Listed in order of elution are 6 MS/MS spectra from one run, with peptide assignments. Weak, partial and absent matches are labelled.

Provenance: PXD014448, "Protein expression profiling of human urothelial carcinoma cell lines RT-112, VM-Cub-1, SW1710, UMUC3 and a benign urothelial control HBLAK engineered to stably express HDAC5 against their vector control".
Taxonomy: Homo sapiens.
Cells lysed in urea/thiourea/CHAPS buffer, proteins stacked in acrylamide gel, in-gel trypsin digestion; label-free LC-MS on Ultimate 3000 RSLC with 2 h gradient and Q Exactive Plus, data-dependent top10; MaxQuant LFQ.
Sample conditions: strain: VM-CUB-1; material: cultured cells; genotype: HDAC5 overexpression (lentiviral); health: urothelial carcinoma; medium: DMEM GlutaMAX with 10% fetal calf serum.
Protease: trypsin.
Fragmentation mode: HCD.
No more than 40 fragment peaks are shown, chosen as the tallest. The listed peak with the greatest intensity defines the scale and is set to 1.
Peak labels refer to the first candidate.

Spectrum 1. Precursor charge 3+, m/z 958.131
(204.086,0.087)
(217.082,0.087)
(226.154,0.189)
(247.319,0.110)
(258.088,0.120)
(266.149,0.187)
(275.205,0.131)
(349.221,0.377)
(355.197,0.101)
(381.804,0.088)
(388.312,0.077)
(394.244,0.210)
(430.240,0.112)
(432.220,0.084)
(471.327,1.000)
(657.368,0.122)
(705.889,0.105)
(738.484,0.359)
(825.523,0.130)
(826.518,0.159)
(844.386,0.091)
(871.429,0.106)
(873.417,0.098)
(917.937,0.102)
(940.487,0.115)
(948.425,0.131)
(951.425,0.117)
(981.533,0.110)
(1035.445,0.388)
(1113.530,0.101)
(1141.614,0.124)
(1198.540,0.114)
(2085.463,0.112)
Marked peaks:
* 432.22 = y4
* 266.15 = y5(2+)
* 871.43 = y8
* 948.43 = y18(2+)
Putative peptide: AKEVSYNALASHIISEDGDNPEVGEAR with an M+1 precursor [tentative, 60%]

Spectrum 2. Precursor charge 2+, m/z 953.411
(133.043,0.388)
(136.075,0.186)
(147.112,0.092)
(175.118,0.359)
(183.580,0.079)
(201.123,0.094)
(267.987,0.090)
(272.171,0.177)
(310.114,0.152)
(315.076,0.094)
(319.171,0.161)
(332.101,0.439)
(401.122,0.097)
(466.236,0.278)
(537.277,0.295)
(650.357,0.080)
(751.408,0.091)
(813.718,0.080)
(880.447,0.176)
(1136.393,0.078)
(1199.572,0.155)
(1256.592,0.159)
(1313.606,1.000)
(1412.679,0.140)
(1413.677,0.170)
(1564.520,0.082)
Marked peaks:
* 175.12 = y1
* 319.17 = y3
* 466.24 = y4
* 537.28 = y5
* 650.36 = y6
* 751.41 = y7
* 880.45 = y8
* 1199.57 = y11
* 1256.59 = y12
* 1313.61 = y13
* 1412.68 = y14
* 332.10 = b3
* 315.08 = b3-NH3
* 133.04 = imm. C(cam)
* 1413.68 = y14 iso1
Putative peptide: NGC[+57.0215]C[+57.0215]VGGGFDETLAFSGR with an M+2 precursor [firm, 99%]
Cleavages seen: 12 of 17

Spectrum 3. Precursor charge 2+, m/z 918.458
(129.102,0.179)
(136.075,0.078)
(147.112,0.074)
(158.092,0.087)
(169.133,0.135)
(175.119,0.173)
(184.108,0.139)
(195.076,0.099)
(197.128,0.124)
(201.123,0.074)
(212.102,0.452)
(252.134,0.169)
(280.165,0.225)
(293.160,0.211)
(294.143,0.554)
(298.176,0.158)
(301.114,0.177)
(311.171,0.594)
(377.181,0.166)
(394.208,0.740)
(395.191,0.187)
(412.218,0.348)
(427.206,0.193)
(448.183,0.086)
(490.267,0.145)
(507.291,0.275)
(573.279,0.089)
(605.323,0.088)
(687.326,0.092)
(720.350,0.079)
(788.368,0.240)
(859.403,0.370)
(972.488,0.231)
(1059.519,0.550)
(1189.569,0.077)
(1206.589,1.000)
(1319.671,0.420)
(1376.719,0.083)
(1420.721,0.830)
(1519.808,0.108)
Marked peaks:
* 175.12 = y1
* 212.10 = b2
* 311.17 = b3
* 412.22 = b4
* 158.09 = y1-NH3
* 1059.52 = y8-H2O
* 195.08 = b2-NH3
* 293.16 = b3-H2O
* 294.14 = b3-NH3
* 394.21 = b4-H2O
* 395.19 = b4-NH3
* 507.29 = b5-H2O
* 184.11 = a2
* 169.13 = PV-CO internal
* 197.13 = PV internal
* 201.12 = VT internal
* 280.17 = PVT-H2O internal
* 298.18 = PVT internal
Putative peptide: NPVTIFSLATNEM[+57.0215]WR [speculative, 20%]; alternatively NPVTIFSLATNE[+57.0215]MWR [speculative, 15%]
The fragments leave the site open.

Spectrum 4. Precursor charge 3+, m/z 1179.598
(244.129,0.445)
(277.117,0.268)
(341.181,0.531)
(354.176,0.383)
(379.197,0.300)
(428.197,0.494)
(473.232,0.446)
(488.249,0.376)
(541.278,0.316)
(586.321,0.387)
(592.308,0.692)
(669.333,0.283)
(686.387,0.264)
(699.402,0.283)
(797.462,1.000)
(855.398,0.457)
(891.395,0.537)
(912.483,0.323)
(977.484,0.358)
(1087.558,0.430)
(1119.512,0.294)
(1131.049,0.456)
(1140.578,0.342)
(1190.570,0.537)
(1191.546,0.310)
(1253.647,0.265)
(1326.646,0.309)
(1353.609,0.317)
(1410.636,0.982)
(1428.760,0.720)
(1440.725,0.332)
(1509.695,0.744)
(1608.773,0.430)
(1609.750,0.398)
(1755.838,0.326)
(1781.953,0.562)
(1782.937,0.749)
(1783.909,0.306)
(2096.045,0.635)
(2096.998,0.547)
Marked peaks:
* 592.31 = y5
* 977.48 = y8
* 1428.76 = y12
* 1781.95 = y16
* 2096.05 = y19
* 1755.84 = b16
* 244.13 = y2-NH3
* 354.18 = QPQ internal
* 428.20 = LPC[+57.0215]G internal
* 541.28 = PC[+57.0215]GII internal
* 586.32 = PVFEL internal
* 699.40 = PVFELL internal
Putative peptide: N[+0.9840]SPVFELLPC[+57.0215]GIIQGEPGAQPQLITFHPSFNK [speculative, 30%]; alternatively NSPVFELLPC[+57.0215]GIIQGEPGAQPQLITFHPSFNK with an M+1 precursor [speculative, 15%]

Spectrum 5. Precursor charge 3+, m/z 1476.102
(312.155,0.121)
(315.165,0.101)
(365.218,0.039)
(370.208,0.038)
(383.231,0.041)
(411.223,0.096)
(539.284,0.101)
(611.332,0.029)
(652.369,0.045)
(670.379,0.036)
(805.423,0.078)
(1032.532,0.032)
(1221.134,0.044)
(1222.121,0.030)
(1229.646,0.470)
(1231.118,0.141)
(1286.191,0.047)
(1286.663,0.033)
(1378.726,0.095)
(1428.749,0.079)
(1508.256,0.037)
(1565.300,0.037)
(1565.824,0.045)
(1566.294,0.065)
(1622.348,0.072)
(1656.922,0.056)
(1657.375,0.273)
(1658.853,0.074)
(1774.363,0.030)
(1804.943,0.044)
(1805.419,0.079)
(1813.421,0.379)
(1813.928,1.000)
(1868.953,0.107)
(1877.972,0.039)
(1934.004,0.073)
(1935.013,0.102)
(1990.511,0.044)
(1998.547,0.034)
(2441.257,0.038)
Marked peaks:
* 805.42 = y7
* 1032.53 = y17(2+)
* 1229.65 = y21(2+)
* 1286.19 = y22(2+)
* 1428.75 = y25(2+)
* 1565.30 = y27(2+)
* 1657.38 = y29(2+)
* 1813.93 = y32(2+)
* 1877.97 = y33(2+)
* 1998.55 = y35(2+)
* 670.38 = b6
* 2441.26 = y21-NH3
* 1221.13 = y21-NH3(2+)
* 1804.94 = y32-H2O(2+)
* 1805.42 = y32-NH3(2+)
* 1868.95 = y33-H2O(2+)
* 312.16 = b3-H2O
* 411.22 = b4-H2O
* 539.28 = b5-H2O
* 652.37 = b6-H2O
* 315.17 = SVQ internal
* 370.21 = QLQ internal
Putative peptide: ELSVQLQPTDALLC[+57.0215]VAN[+0.9840]LPPSLTQQQFEELVRPFGSLER with an M+2 precursor [good, 90%]
Cleavages seen: 10 of 38

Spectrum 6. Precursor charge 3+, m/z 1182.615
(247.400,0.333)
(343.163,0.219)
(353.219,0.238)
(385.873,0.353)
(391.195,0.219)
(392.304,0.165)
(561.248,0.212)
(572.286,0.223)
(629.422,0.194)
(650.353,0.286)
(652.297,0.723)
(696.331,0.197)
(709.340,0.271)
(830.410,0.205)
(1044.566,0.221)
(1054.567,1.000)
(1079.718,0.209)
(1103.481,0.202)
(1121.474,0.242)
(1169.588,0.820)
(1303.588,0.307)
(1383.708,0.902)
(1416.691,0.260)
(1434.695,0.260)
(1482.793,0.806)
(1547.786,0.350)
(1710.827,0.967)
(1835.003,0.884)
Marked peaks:
* 650.35 = y5
* 1054.57 = y9
* 1169.59 = y10
* 1383.71 = y12
* 1482.79 = y13
* 1835.00 = y17
* 1121.47 = b10
* 561.25 = b10(2+)
* 1434.70 = b13
* 1547.79 = b14
* 1710.83 = b15
* 1103.48 = b10-H2O
* 1303.59 = b12-H2O
* 652.30 = b12-H2O(2+)
* 1416.69 = b13-H2O
* 709.34 = b13-NH3(2+)
* 353.22 = PAAI internal
Putative peptide: HPGVTEQNEELSILYPAAIVTIDGFSLFQSLR with an M+1 precursor [good, 90%]
Cleavages seen: 9 of 31